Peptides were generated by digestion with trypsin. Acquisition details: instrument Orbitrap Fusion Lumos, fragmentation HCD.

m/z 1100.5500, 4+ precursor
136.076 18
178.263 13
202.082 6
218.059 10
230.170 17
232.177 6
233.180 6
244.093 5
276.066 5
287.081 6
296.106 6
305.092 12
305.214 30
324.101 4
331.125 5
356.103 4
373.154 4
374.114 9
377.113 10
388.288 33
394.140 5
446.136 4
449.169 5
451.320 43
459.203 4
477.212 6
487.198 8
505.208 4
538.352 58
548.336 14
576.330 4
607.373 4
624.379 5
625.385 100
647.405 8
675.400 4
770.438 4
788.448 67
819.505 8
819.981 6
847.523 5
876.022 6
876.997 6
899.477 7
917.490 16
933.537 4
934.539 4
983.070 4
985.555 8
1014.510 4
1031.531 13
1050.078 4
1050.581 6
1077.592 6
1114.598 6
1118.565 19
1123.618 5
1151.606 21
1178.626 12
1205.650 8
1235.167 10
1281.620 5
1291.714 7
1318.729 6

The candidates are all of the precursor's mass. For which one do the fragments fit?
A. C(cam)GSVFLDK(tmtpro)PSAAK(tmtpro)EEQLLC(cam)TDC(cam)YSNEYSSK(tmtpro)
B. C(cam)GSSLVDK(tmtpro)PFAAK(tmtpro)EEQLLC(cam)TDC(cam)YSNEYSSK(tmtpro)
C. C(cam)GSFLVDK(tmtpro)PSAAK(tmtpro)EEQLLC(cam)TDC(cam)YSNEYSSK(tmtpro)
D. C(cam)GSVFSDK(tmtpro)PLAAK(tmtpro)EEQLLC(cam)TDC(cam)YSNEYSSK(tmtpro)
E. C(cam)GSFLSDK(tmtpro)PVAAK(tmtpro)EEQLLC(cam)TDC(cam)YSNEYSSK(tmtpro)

Select B (C(cam)GSSLVDK(tmtpro)PFAAK(tmtpro)EEQLLC(cam)TDC(cam)YSNEYSSK(tmtpro)).

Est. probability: 0.99
Matched peaks:
ion	m/z
immonium Y	136.076
int SN	202.082
b2	218.059
int NE	244.093
int DC(cam)	276.066
b3-18	287.081
int C(cam)Y-28	296.106
b3	305.092
whole tag	305.214
int C(cam)Y	324.101
int SNE	331.125
b4-18	374.114
int C(cam)TD	377.113
y1	451.320
a5	477.212
b5-18	487.198
b5	505.208
y2	538.352
int DK(tmtpro)	548.336
y3-18	607.373
y3	625.385
int VDK(tmtpro)	647.405
y4-18	770.438
y4	788.448
int PFAAK(tmtpro)	819.505
y5-18	899.477
y5	917.490
b13^2+	985.555
y6-17	1014.510
y6	1031.531
b14^2+	1050.078
b14^2+ iso1	1050.581
b15^2+	1114.598
y7	1118.565
a8	1123.618
b8	1151.606
b16^2+	1178.626
b17^2+	1235.167
y8	1281.620
b18^2+	1291.714